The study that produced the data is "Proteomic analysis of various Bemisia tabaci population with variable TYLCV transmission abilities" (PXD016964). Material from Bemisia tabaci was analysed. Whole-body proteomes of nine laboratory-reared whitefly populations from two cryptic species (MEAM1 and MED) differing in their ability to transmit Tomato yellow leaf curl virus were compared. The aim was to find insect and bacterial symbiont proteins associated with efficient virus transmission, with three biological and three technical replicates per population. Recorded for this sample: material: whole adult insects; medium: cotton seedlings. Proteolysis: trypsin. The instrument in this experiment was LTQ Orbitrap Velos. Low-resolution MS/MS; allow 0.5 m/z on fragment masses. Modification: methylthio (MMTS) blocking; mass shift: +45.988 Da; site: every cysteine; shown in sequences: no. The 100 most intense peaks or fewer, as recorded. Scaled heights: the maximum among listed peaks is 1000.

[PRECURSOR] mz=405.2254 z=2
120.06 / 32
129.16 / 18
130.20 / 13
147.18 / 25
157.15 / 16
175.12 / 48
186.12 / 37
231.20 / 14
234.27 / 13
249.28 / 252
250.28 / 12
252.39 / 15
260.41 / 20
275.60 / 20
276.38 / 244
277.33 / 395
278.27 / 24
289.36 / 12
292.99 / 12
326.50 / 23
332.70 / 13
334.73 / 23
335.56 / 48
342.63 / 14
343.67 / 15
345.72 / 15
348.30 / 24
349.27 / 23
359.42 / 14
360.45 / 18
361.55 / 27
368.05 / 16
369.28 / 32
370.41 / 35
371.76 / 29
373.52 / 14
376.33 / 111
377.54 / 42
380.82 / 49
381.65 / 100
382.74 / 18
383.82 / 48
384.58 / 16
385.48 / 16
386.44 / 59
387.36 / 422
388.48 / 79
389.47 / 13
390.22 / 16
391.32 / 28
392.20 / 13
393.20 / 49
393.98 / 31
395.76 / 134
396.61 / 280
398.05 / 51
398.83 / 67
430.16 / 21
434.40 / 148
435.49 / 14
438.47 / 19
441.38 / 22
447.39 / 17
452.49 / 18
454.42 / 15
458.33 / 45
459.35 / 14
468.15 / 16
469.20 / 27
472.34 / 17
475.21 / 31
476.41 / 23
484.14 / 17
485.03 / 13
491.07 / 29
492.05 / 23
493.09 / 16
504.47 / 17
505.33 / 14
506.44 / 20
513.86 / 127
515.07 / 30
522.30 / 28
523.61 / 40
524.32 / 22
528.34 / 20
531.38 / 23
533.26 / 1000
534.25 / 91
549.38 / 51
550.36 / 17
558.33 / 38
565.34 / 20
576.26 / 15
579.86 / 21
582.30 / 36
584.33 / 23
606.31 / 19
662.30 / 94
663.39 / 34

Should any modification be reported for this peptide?
No, none.

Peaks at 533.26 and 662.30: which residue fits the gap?
The gap equals 129.04 and corresponds to glutamate (E), which has a residue mass of 129.04.

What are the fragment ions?
147.18 is y1, 249.28 is a2, 277.33 is b2, 348.30 is a3, 376.33 is b3, 396.61 is precursor-H2O++, 434.40 is y4, 435.49 is y4 isotope, 533.26 is y5, 534.25 is y5 isotope, 558.33 is b5-H2O, 662.30 is y6

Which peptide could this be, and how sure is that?
1) FEVVTSK [0.99]

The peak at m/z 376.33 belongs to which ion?
Ion: b3. m/z: 376.33. Corresponds to the first 3 residues (FEV), charge 1+.

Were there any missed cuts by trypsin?
Zero missed sites.

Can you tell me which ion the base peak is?
Ion: y5. m/z: 533.26. Corresponds to the last 5 residues (VVTSK), charge 1+.